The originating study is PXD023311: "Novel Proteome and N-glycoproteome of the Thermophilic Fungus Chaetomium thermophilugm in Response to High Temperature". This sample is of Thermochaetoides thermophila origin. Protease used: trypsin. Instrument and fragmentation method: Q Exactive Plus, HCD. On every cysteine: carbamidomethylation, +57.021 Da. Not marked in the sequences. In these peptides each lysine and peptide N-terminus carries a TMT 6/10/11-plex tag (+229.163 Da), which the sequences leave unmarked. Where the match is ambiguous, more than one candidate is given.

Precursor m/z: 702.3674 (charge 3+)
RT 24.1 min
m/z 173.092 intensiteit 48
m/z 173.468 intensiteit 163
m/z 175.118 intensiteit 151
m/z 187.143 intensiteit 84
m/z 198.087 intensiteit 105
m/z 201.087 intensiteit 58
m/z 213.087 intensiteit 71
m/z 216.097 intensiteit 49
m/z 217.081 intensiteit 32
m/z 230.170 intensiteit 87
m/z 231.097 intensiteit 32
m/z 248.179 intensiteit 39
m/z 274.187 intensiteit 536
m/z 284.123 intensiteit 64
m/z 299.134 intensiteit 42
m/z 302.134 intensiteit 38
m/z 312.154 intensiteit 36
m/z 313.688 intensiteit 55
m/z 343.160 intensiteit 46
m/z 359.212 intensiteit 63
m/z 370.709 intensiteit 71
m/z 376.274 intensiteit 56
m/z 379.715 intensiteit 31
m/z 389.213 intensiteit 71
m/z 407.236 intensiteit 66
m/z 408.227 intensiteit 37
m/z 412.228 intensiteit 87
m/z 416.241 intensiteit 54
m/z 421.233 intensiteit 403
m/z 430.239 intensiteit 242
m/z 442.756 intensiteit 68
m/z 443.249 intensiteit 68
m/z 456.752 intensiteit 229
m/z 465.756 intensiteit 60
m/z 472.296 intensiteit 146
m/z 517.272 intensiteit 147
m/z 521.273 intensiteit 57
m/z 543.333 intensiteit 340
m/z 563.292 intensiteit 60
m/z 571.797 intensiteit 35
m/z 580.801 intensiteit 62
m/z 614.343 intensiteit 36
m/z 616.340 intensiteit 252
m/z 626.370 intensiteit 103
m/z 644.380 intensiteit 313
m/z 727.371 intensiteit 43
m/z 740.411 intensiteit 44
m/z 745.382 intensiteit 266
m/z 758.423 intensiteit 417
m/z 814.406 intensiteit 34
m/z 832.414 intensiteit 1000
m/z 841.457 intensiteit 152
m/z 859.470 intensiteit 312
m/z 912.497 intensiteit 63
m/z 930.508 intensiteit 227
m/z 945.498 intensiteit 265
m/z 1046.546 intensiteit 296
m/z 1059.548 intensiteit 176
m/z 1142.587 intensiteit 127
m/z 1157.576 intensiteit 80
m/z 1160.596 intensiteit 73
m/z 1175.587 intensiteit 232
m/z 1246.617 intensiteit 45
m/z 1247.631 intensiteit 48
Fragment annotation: 175.118 = y(1) +R, 274.187 = y(2) +V, 389.213 = y(3) +D, 517.272 = y(4) +Q, 616.340 = y(5) +V, 745.382 = y(6) +E, 832.414 = y(7) +S, 945.498 = y(8) +L, 1046.546 = y(9) +T, 1175.587 = y(10) +E, 1246.617 = y(11) +A, 359.212 = b(1) +E, 472.296 = b(2) +I, 543.333 = b(3) +A, 644.380 = b(4) +T, 758.423 = b(5) +N, 859.470 = b(6) +T, 930.508 = b(7) +A, 1059.548 = b(8) +E, 1160.596 = b(9) +T, 727.371 = y(6)-H2O, 814.406 = y(7)-H2O, 1157.576 = y(10)-H2O, 626.370 = b(4)-H2O, 740.411 = b(5)-H2O, 841.457 = b(6)-H2O, 912.497 = b(7)-H2O, 1142.587 = b(9)-H2O, 173.092 = int AT, 198.087 = int TN-H2O, 201.087 = int AE, 213.087 = int ET-H2O, 216.097 = int TN, 217.081 = int SE, 231.097 = int ET, 284.123 = int TAE-H2O, 302.134 = int TAE, 343.160 = int VQD, 230.170 = intact tag, 1247.631 = y(11) M+1
Putative IDs: {"EIATNTAETLSEVQDVR": 0.99}
Chemical formula: C85[13C]4H150N23[15N]O34
Mass error: -2.2 ppm
Matched intensity: 76%
Source protein: t-SNARE coiled-coil homology domain-containing protein (CTHT_0060980, G0SF67)
Residues: 330-346
Protein's organism: Chaetomium thermophilum
Precursor neutral mass: 2104.080 Da